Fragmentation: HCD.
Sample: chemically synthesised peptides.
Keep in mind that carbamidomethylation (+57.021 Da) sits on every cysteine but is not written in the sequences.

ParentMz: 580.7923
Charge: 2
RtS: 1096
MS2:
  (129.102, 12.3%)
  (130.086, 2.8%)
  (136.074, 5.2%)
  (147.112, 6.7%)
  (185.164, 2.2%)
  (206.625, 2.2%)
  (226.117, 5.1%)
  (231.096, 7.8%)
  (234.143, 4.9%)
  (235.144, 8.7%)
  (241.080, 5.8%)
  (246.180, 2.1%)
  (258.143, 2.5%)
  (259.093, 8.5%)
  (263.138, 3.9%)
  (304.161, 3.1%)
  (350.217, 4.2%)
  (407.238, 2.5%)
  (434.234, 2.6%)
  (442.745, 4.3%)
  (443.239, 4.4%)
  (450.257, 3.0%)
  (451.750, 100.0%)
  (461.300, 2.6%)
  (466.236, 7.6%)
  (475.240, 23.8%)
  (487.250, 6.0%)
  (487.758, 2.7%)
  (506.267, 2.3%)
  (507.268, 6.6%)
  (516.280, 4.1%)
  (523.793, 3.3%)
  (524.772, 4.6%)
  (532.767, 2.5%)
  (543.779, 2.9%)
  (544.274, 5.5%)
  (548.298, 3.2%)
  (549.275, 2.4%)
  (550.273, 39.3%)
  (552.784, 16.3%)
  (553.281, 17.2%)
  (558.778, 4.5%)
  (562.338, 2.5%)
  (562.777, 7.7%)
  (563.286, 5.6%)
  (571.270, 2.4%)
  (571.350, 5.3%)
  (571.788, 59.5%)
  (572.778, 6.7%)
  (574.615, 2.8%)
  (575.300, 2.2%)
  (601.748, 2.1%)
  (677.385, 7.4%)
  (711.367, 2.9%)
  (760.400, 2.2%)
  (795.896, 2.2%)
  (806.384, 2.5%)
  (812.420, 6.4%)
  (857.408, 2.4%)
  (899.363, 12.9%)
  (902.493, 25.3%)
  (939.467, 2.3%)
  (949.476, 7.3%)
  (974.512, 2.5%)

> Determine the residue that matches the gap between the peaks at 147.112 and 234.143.
A difference of 87.031 is observed; it matches serine (S), residue mass 87.032.

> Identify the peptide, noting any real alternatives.
EEPQSEKVSK
How sure: firm, 99%

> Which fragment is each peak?
y1-H2O = 129.102, y1-NH3 = 130.086, y1 = 147.112, int(PQ) = 226.117, a2 = 231.096, y2 = 234.143, b2-H2O = 241.080, int(EK) = 258.143, b2 = 259.093, y8-H2O++ = 442.745, y8-NH3++ = 443.239, y8++ = 451.750, y4 = 461.300, y9-H2O++ = 507.268, y9++ = 516.280, precursor-H2O++ = 571.788, y6 = 677.385, y8 = 902.493

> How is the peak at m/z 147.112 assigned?
The ion at m/z 147.112 is y1, corresponding to the last residue (K), charge 1+.

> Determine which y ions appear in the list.
y1, y2, y4, y6, y8 and y9.